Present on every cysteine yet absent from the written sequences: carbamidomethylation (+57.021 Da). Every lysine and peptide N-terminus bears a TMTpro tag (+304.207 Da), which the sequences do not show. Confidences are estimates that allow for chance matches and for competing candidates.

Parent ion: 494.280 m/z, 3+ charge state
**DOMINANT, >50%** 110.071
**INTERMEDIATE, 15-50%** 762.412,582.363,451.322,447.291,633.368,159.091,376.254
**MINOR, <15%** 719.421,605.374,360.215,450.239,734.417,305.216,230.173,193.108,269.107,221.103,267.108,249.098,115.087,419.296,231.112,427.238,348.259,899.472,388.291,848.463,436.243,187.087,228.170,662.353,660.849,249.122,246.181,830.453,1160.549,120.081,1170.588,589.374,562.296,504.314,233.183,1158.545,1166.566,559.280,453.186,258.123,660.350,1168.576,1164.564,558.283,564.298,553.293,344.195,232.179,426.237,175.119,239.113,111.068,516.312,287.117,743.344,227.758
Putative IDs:
1. AAWEHMK, 99%
Modifications: only the fixed ones | Formula: C55[13C]14H107N13[15N]4O16S | Explained intensity: 83% | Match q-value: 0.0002 | Protein's organism: Homo sapiens | Neutral mass: 1479.818 Da | Residues the ladder does not order: none
What each peak is: 110.071 [imm H], 159.091 [imm W], 239.113 [int(EH-CO)], 249.098 [int(EH-H2O)], 258.123 [int(AW)], 267.108 [int(EH)], 269.107 [int(HM)], 305.216 [cleaved tag], 348.259 [a1], 360.215 [y3^2+], 376.254 [b1], 419.296 [a2], 447.291 [b2], 450.239 [b5^2+], 451.322 [y1], 453.186 [int(WEH)], 553.293 [y6^2+], 582.363 [y2], 605.374 [a3], 633.368 [b3], 719.421 [y3], 734.417 [a4], 762.412 [b4], 830.453 [y4-H2O], 848.463 [y4], 899.472 [b5]

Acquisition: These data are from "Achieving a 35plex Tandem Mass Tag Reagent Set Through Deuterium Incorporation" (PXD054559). Sample source (organism): Homo sapiens. The sample: material: cells. Peptides were produced with trypsin as the protease. MS/MS fragmentation: HCD.